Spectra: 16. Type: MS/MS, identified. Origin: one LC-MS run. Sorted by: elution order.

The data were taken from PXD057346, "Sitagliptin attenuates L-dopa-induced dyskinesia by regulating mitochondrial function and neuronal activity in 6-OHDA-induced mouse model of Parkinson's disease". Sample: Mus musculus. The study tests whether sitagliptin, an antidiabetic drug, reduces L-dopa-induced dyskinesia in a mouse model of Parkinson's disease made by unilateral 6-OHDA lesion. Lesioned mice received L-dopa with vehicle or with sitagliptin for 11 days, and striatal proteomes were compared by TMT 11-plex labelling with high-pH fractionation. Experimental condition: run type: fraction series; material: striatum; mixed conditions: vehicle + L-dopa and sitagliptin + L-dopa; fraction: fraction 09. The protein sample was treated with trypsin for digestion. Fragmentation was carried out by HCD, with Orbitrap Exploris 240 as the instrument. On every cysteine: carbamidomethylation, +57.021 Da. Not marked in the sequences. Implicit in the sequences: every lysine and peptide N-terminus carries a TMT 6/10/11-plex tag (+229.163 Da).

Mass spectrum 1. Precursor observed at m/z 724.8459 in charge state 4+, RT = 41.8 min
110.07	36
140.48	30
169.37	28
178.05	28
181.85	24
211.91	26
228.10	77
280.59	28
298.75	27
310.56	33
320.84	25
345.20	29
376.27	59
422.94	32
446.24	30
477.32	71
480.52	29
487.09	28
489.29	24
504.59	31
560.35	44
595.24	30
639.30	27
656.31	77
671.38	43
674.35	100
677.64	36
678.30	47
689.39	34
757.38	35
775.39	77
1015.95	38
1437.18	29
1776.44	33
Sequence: SELDTIDSQHRM[Oxidation]QEDIEM[Oxidation]TK
ID confidence: 90%
Modified residues: oxidation on M12 and oxidation on M18
Chemical formula: C113[13C]8H200N30[15N]2O45S2
Error: -15.6 ppm
Intensity explained: 46%
Stretches of unproven order: S1-E2, L3-D4, I6-R11, M12-E14, I16-M18
Peak annotations: 110.07 (imm(H)); 376.27 (y1); 446.24 (b2); 477.32 (y2); 504.59 (b11³⁺); 560.35 (y3-CH4SO); 639.30 (b14³⁺); 674.35 (b4); 677.64 (b15³⁺); 689.39 (y4-CH4SO); 757.38 (b5-H2O); 775.39 (b5); 1015.95 (b15²⁺)

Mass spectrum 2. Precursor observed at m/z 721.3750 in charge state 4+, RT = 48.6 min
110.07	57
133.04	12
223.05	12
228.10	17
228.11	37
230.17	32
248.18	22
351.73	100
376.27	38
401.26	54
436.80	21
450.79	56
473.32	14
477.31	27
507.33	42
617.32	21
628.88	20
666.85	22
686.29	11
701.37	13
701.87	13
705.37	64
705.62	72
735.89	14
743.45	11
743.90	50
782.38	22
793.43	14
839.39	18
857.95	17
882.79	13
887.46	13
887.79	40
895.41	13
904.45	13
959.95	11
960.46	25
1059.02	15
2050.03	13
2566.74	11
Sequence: KDVVIQDDDVECTM[Oxidation]VEKR
ID confidence: 90%
Modified residues: oxidation on M14
Chemical formula: C113[13C]12H211N28[15N]3O41S2
Error: -14.7 ppm
Intensity explained: 50%
Stretches of unproven order: K1-D2, Q6-D7, C12-R18
Peak annotations: 133.04 (imm(C(cam))); 230.17 (intact tag); 351.73 (b2²⁺); 401.26 (b3²⁺); 450.79 (b4²⁺); 507.33 (b5²⁺); 628.88 (b7²⁺); 705.37 (precursor-CH4SO⁴⁺); 705.62 (precursor-CH4SO⁴⁺+i); 743.45 (y4-NH3); 743.90 (b9²⁺); 793.43 (b10²⁺); 857.95 (b11²⁺)

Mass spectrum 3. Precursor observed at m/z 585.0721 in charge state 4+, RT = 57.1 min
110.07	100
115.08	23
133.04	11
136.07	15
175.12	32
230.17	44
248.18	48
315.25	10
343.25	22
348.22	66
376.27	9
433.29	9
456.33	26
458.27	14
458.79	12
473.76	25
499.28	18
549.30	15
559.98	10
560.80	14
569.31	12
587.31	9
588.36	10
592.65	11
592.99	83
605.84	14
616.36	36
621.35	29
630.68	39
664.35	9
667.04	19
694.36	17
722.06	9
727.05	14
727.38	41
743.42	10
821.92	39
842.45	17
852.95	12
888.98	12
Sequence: LLCPEERISVTDYKR
ID confidence: 99%
Modified residues: only the fixed ones
Chemical formula: C97[13C]8H175N25[15N]2O30S
Error: -14.3 ppm
Intensity explained: 41%
Stretches of unproven order: P4-E5, E6-R7, V10-D12, Y13-K14
Peak annotations: 133.04 (imm(C(cam))); 136.07 (imm(Y)); 175.12 (y1); 230.17 (intact tag); 315.25 (a1); 343.25 (b1); 348.22 (y3²⁺); 456.33 (b2); 499.28 (y10³⁺); 549.30 (y7²⁺); 588.36 (a3); 605.84 (y8²⁺); 616.36 (b3); 664.35 (b9²⁺); 821.92 (b12²⁺); 842.45 (b5); 852.95 (y12-NH3²⁺)

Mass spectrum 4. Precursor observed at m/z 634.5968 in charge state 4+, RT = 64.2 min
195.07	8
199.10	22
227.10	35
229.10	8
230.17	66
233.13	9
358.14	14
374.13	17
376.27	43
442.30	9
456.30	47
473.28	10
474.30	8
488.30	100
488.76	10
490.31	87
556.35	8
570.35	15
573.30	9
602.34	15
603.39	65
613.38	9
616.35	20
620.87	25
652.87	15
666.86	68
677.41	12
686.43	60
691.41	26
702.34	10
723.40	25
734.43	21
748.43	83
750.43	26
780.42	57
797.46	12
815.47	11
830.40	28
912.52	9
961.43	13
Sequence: M[Oxidation]QLKPMEINPEM[Oxidation]LNK
ID confidence: 98%
Modified residues: oxidation on M1 and oxidation on M12
Chemical formula: C102[13C]12H194N23[15N]3O31S3
Error: -11.7 ppm
Intensity explained: 66%
Stretches of unproven order: M1-K4, P5-M6, P10-E11
Peak annotations: 199.10 (internal PE-CO); 227.10 (internal PE); 229.10 (internal PM); 230.17 (intact tag); 358.14 (internal PME); 374.13 (internal PEM[Oxidation]); 376.27 (y1); 473.28 (y2-NH3); 488.30 (b4²⁺); 488.76 (y6²⁺); 490.31 (y2); 602.34 (b6²⁺); 603.39 (y3); 666.86 (b7²⁺); 686.43 (y4-CH4SO); 723.40 (b8²⁺); 750.43 (y4); 780.42 (b9²⁺); 815.47 (y5-CH4SO); 912.52 (y6-CH4SO)

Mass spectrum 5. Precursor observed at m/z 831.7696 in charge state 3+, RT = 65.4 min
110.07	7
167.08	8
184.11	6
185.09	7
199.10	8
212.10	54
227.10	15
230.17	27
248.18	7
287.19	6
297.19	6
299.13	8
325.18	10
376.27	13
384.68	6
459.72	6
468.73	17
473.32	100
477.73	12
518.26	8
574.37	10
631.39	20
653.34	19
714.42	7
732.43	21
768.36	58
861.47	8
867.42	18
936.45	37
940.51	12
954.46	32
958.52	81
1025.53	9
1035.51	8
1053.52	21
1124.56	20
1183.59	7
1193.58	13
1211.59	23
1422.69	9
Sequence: GPPGDDVSVASPNIPETGTPK
ID confidence: 99%
Modified residues: only the fixed ones
Chemical formula: C103[13C]8H179N25[15N]2O37
Error: -11.8 ppm
Intensity explained: 91%
Stretches of unproven order: P2-D5, P12-N13
Peak annotations: 167.08 (internal SP-H2O); 184.11 (internal PN-CO); 185.09 (internal SP); 199.10 (internal TP); 212.10 (internal PN); 227.10 (internal PE); 230.17 (intact tag); 287.19 (b1); 299.13 (internal SPN); 325.18 (internal PNI); 376.27 (y1); 473.32 (y2); 574.37 (y3); 631.39 (y4); 653.34 (b5); 714.42 (y5-H2O); 732.43 (y5); 768.36 (b6); 861.47 (y6); 867.42 (b7); 936.45 (b8-H2O); 940.51 (y7-H2O); 954.46 (b8); 958.52 (y7); 1025.53 (a9); 1035.51 (b9-H2O); 1053.52 (b9); 1124.56 (b10); 1183.59 (a11); 1193.58 (b11-H2O); 1211.59 (b11); 1422.69 (b13)

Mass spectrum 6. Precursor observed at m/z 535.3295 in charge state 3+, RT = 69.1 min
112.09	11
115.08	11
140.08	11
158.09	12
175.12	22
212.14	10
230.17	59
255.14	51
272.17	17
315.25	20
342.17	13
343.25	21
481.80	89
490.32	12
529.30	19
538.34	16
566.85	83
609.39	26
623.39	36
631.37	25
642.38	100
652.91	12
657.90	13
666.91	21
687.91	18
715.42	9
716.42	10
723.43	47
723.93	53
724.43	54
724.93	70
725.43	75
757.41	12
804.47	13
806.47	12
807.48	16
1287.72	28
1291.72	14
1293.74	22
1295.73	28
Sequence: LFKDIGLSPR
ID confidence: 99%
Modified residues: only the fixed ones
Chemical formula: C69[13C]8H128N16[15N]2O18
Error: -12.2 ppm
Intensity explained: 55%
Stretches of unproven order: none
Peak annotations: 112.09 (imm(R-NH3)); 158.09 (y1-NH3); 175.12 (y1); 230.17 (intact tag); 255.14 (y2-NH3); 272.17 (y2); 315.25 (a1); 342.17 (y3-NH3); 343.25 (b1); 481.80 (b4²⁺); 490.32 (b2); 529.30 (y5); 538.34 (b5²⁺); 566.85 (b6²⁺); 623.39 (b7²⁺); 631.37 (y9²⁺); 642.38 (y6); 657.90 (b8-H2O²⁺); 666.91 (b8²⁺); 757.41 (y7)

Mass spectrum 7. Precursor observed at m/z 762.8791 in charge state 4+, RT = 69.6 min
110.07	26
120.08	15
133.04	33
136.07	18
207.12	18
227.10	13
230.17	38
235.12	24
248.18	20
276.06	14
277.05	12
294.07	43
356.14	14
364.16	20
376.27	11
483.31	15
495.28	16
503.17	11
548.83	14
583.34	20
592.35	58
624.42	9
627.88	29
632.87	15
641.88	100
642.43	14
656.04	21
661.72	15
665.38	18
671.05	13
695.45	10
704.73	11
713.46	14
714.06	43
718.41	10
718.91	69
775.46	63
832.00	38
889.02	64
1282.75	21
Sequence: HKLQMSVPGILNPHEIPEEM[Oxidation]CD
ID confidence: 99%
Modified residues: oxidation on M20
Chemical formula: C126[13C]8H216N32[15N]2O40S3
Error: -13.5 ppm
Intensity explained: 78%
Stretches of unproven order: H1-Q4, P8-G9, P13-H14, I16-M20, C21-D22
Peak annotations: 110.07 (imm(H)); 133.04 (imm(C(cam))); 207.12 (internal PH-CO); 227.10 (internal PE); 230.17 (intact tag); 235.12 (internal PH); 276.06 (y2-H2O); 294.07 (y2); 356.14 (internal PEE); 364.16 (internal PHE); 483.31 (b4²⁺); 495.28 (internal PGILN); 503.17 (internal PEEM[Oxidation]); 548.83 (b5²⁺); 583.34 (b6-H2O²⁺); 592.35 (b6²⁺); 632.87 (b7-H2O²⁺); 641.88 (b7²⁺); 671.05 (b14³⁺); 714.06 (b15³⁺); 718.91 (b9²⁺); 775.46 (b10²⁺); 832.00 (b11²⁺); 889.02 (b12²⁺); 1282.75 (b7)

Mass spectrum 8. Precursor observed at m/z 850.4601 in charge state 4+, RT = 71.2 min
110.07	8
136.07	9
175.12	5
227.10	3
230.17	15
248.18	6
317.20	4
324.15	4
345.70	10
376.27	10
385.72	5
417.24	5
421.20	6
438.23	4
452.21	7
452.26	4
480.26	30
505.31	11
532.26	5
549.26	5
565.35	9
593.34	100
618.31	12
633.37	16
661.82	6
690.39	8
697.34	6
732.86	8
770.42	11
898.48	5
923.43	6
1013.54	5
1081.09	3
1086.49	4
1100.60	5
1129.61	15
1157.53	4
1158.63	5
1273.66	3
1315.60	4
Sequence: SYLPPPEQPSSGSLKVDFLQHQEK
ID confidence: 99%
Modified residues: only the fixed ones
Chemical formula: C146[13C]12H247N34[15N]3O45
Error: -11.1 ppm
Intensity explained: 77%
Stretches of unproven order: P5-E7, S10-V16, F18-L19
Peak annotations: 110.07 (imm(H)); 136.07 (imm(Y)); 227.10 (internal PE); 230.17 (intact tag); 317.20 (b1); 324.15 (internal PPE); 376.27 (y1); 385.72 (y4²⁺); 421.20 (internal PPPE); 452.21 (internal PPEQ); 452.26 (a2); 480.26 (b2); 505.31 (y2); 549.26 (internal PPPEQ); 565.35 (a3); 593.34 (b3); 633.37 (y3); 690.39 (b4); 770.42 (y4); 898.48 (y5); 1013.54 (b7); 1081.09 (y15²⁺); 1129.61 (y16²⁺); 1158.63 (y7); 1273.66 (y8)

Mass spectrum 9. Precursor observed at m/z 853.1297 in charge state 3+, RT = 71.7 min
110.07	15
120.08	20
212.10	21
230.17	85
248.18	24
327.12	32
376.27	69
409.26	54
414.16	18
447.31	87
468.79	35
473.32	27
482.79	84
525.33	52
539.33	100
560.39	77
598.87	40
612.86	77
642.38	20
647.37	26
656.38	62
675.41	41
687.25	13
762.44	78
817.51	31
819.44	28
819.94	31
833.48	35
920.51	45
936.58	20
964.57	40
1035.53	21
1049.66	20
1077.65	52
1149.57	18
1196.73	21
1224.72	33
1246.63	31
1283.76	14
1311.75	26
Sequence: TKEFLFSPNDSASDIAK
ID confidence: 99%
Modified residues: only the fixed ones
Chemical formula: C107[13C]12H188N23[15N]3O35
Error: -14.5 ppm
Intensity explained: 86%
Stretches of unproven order: T1-E3
Peak annotations: 120.08 (imm(F)); 212.10 (internal PN); 230.17 (intact tag); 327.12 (internal PND); 376.27 (y1); 409.26 (b3²⁺); 414.16 (internal SPND); 447.31 (y2); 482.79 (b4²⁺); 539.33 (b5²⁺); 560.39 (y3); 612.86 (b6²⁺); 647.37 (b7-H2O²⁺); 656.38 (b7²⁺); 675.41 (y4); 762.44 (y5); 817.51 (b3); 819.44 (b10²⁺); 819.94 (b10²⁺+i); 833.48 (y6); 920.51 (y7); 936.58 (a4); 964.57 (b4); 1035.53 (y8); 1049.66 (a5); 1077.65 (b5); 1149.57 (y9); 1196.73 (a6); 1224.72 (b6); 1246.63 (y10); 1283.76 (a7); 1311.75 (b7)

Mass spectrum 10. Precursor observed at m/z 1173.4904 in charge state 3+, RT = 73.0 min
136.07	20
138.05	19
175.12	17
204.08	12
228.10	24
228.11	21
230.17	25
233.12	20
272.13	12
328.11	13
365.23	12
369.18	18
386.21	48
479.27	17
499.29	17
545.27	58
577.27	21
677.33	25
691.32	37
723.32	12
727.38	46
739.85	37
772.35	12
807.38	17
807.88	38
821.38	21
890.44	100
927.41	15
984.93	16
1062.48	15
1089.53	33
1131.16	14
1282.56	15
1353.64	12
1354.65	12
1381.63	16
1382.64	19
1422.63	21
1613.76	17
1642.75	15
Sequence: YNM[Oxidation]RVEDYEPYPDDGM[Oxidation]GYGDYPMLPNR
ID confidence: 90%
Modified residues: oxidation on M3 and oxidation on M16
Chemical formula: C151[13C]4H221N36[15N]O51S3
Error: -17.3 ppm
Intensity explained: 53%
Stretches of unproven order: Y1-D7, Y8-E9, P10-M16, G17-Y18, G19-D20, P22-M23, P25-N26
Peak annotations: 136.07 (imm(Y)); 175.12 (y1); 230.17 (intact tag); 272.13 (y2-NH3); 328.11 (internal PDD); 365.23 (a1); 369.18 (y3-NH3); 386.21 (y3); 479.27 (a2); 499.29 (y4); 577.27 (b7²⁺); 723.32 (b9²⁺); 727.38 (y6); 890.44 (y7); 1062.48 (y9); 1089.53 (b7-CH4SO); 1282.56 (y11); 1381.63 (b9-CH4SO); 1382.64 (b9-CH4SO+i); 1422.63 (y13-CH4SO)

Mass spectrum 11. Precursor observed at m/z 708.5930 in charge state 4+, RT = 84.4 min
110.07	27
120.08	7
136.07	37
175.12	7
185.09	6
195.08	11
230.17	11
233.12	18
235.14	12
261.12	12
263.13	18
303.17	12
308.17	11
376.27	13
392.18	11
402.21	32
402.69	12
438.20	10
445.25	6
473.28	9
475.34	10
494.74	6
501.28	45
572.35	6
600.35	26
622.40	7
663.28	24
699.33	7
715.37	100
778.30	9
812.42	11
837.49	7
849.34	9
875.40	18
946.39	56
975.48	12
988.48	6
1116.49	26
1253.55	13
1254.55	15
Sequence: GDVVDPYVYVEIHGIPADCAEQR
ID confidence: 99%
Modified residues: only the fixed ones
Chemical formula: C122[13C]4H192N31[15N]O40S
Error: -13.1 ppm
Intensity explained: 84%
Stretches of unproven order: G1-D2, V8-I12, G14-I15, C19-E21
Peak annotations: 110.07 (imm(H)); 136.07 (imm(Y)); 175.12 (y1); 195.08 (internal HG); 230.17 (intact tag); 233.12 (internal PY-CO); 235.14 (internal YV-CO); 261.12 (internal PY); 263.13 (internal YV); 303.17 (y2); 308.17 (internal IHG); 392.18 (internal YVE); 402.21 (b2); 473.28 (a3); 501.28 (b3); 572.35 (a4); 600.35 (b4); 663.28 (y5); 715.37 (b5); 778.30 (y6); 812.42 (b6); 849.34 (y7); 946.39 (y8); 975.48 (b7); 1116.49 (y10); 1253.55 (y11); 1254.55 (y11+i)

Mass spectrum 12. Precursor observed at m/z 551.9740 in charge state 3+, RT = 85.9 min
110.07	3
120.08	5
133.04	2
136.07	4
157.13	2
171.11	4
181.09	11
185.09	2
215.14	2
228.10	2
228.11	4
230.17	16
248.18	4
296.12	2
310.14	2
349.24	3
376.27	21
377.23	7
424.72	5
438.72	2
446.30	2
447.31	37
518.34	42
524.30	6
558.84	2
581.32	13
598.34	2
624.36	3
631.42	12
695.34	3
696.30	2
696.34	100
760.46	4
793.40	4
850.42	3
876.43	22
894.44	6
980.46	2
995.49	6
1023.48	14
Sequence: FFGDPTELAAK
ID confidence: 99%
Modified residues: only the fixed ones
Chemical formula: C72[13C]8H122N14[15N]2O21
Error: -10.7 ppm
Intensity explained: 82%
Stretches of unproven order: none
Peak annotations: 120.08 (imm(F)); 230.17 (intact tag); 349.24 (a1); 376.27 (y1); 377.23 (b1); 447.31 (y2); 518.34 (y3); 524.30 (b2); 581.32 (b3); 631.42 (y4); 696.34 (b4); 760.46 (y5); 793.40 (b5); 876.43 (b6-H2O); 894.44 (b6); 995.49 (a7); 1023.48 (b7)

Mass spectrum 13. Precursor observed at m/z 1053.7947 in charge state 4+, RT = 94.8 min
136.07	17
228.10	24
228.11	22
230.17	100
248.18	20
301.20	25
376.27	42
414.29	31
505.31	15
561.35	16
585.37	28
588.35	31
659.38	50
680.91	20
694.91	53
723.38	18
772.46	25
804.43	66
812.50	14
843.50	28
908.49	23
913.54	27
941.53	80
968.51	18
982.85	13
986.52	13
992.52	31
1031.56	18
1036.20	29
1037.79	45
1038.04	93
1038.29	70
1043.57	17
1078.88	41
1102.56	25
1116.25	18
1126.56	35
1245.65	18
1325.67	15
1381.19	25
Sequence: ALFQDVQKPSQDEWGKTQEAMEAALAM[Oxidation]EK
ID confidence: 90%
Modified residues: oxidation on M27
Chemical formula: C174[13C]16H303N41[15N]4O57S2
Error: -13.2 ppm
Intensity explained: 67%
Stretches of unproven order: Q4-D5, V6-Q7, P9-D12, E13-E19, A20-E22, A24-L25, A26-M27
Peak annotations: 230.17 (intact tag); 301.20 (b1); 376.27 (y1); 414.29 (b2); 505.31 (y2); 561.35 (b3); 588.35 (y3-CH4SO); 659.38 (y4-CH4SO); 694.91 (b8²⁺); 723.38 (y4); 772.46 (y5-CH4SO); 804.43 (b5); 843.50 (y6-CH4SO); 908.49 (b12²⁺); 968.51 (b19³⁺); 1031.56 (b7); 1037.79 (precursor-CH4SO⁴⁺); 1038.04 (precursor-CH4SO⁴⁺+i); 1038.29 (precursor-CH4SO⁴⁺+2i); 1043.57 (y8-CH4SO); 1078.88 (b22³⁺); 1102.56 (b23³⁺); 1245.65 (y10-CH4SO)

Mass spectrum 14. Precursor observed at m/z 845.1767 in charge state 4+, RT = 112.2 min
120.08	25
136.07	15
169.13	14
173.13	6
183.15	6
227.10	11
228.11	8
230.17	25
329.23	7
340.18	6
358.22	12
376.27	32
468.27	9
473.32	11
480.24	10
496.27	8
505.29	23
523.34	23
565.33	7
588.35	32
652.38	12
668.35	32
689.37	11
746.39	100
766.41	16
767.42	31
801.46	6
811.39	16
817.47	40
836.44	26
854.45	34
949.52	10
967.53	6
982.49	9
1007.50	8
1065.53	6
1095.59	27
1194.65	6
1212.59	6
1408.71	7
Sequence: QFYVSIQPPVGELM[Oxidation]APVFM[Oxidation]SENEFK
ID confidence: 99%
Modified residues: oxidation on M14 and oxidation on M19
Chemical formula: C150[13C]8H239N31[15N]2O44S2
Error: -10.4 ppm
Intensity explained: 57%
Stretches of unproven order: P8-M19, S20-E21
Peak annotations: 120.08 (imm(F)); 136.07 (imm(Y)); 230.17 (intact tag); 358.22 (b1); 376.27 (y1); 480.24 (internal PPVGE); 496.27 (internal PVGEL); 505.29 (b2); 523.34 (y2); 652.38 (y3); 668.35 (b3); 766.41 (y4); 767.42 (b4); 836.44 (b5-H2O); 854.45 (b5); 949.52 (b6-H2O); 967.53 (b6); 982.49 (y6); 1065.53 (y7-CH4SO); 1095.59 (b7); 1212.59 (y8-CH4SO); 1408.71 (y10-CH4SO)

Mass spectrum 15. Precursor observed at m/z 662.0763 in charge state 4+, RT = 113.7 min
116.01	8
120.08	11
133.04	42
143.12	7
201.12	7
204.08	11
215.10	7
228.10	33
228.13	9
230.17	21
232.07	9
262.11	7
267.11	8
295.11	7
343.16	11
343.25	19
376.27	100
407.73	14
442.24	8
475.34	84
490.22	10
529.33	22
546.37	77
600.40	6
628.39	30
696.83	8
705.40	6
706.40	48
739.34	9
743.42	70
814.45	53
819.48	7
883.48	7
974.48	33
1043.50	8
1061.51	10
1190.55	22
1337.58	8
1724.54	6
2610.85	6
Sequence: LWVDACSEM[Oxidation]FGGLDICAVK
ID confidence: 99%
Modified residues: oxidation on M9
Chemical formula: C111[13C]8H187N25[15N]2O34S3
Error: -13.0 ppm
Intensity explained: 85%
Stretches of unproven order: F10-D14
Peak annotations: 120.08 (imm(F)); 133.04 (imm(C(cam))); 204.08 (internal AC-CO); 215.10 (internal VD); 228.13 (internal GGL); 230.17 (intact tag); 232.07 (internal AC); 262.11 (internal FGG); 267.11 (internal M[Oxidation]F-CO); 295.11 (internal M[Oxidation]F); 343.16 (internal GGLD); 343.25 (b1); 376.27 (y1); 475.34 (y2); 529.33 (b2); 546.37 (y3); 600.40 (a3); 628.39 (b3); 706.40 (y4); 743.42 (b4); 814.45 (b5); 819.48 (y5); 974.48 (b6); 1043.50 (b7-H2O); 1061.51 (b7); 1190.55 (b8); 1337.58 (b9)

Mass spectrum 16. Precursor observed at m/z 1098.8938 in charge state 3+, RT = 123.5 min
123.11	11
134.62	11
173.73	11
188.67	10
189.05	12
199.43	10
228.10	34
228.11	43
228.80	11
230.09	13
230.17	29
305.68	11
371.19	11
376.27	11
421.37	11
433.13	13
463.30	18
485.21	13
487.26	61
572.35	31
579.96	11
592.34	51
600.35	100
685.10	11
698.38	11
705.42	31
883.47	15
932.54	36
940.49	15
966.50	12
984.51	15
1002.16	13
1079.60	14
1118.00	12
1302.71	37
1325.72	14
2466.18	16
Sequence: EQIPWTLIDFYDNQPCINLIESK
ID confidence: 90%
Modified residues: only the fixed ones
Chemical formula: C145[13C]8H234N32[15N]2O44S
Error: -13.7 ppm
Intensity explained: 62%
Stretches of unproven order: E1-Q2, P4-W5, L7-D9, F10-Q14, P15-I17, N18-L19
Peak annotations: 230.17 (intact tag); 376.27 (y1); 463.30 (y2); 485.21 (internal PCIN); 487.26 (b2); 572.35 (a3); 592.34 (y3); 600.35 (b3); 705.42 (y4); 883.47 (b5); 932.54 (y6); 966.50 (b6-H2O); 984.51 (b6); 1079.60 (b7-H2O); 1302.71 (y9); 1325.72 (b9)